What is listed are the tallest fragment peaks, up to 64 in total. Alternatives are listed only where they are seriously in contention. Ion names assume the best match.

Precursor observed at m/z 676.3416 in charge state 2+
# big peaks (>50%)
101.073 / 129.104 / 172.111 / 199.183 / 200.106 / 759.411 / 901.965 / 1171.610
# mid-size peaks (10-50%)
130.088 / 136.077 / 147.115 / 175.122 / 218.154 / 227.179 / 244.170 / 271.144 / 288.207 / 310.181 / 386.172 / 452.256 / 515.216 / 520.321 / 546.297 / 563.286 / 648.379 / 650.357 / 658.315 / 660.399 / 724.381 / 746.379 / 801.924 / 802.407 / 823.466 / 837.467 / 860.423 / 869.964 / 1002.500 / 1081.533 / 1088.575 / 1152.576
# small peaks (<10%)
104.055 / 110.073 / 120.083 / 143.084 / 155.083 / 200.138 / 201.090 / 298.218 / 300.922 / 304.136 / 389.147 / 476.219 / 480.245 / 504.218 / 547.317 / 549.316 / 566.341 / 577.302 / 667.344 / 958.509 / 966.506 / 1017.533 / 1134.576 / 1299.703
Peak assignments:
a1 101.07
immonium M 104.06
y1-H2O 129.10
y1-NH3 130.09
immonium Y 136.08
y1 147.12
a2 172.11
b2 200.11
b3 271.14
y2 310.18
b4 386.17
b5 515.22
y4 520.32
y6 724.38
y7 837.47
y8 966.51
y9-CH4SO 1017.53
y9 1081.53
y10-CH4SO 1088.58
y10-H2O 1134.58
y10 1152.58
Best hit: [Carbamidomethyl]-AAADELGM[Oxidation]PLYK
Match confidence: likely
Competing matches: -
Measured neutral mass: 1350.669 Da

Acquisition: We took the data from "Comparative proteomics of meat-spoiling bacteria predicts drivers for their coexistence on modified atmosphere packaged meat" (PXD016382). Conditions of this sample: material: bacterial cells; medium: meat simulation medium; time: exponential growth phase. The digest was prepared with trypsin. These are HCD spectra acquired on Q Exactive HF-X.